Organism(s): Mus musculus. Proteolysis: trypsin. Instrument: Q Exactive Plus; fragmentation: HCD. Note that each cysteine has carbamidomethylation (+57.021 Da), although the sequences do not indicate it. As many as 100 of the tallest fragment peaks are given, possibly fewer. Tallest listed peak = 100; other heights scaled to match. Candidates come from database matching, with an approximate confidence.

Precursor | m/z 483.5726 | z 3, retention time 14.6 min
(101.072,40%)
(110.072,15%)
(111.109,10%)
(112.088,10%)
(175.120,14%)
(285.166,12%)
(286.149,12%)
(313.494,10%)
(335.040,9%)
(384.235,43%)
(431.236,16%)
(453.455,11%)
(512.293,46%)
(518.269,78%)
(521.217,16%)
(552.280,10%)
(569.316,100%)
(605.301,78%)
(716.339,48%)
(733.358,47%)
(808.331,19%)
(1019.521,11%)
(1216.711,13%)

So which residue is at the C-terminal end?
Arginine, R.

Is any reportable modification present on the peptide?
Modified: yes (oxidation on M6).

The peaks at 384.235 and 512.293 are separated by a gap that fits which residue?
The gap is 128.058, which matches glutamine (Q), residue mass 128.059.

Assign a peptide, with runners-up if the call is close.
RQVQGM(+15.99)QSSQQR
Assignment confidence: 99%
Next best: n/a

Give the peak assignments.
101.07,immonium Q
112.09,immonium R-17
175.12,y1
285.17,b2
286.15,y2-17
384.24,b3
431.24,y3
512.29,b4
518.27,y4
569.32,b5
605.30,y5
733.36,y6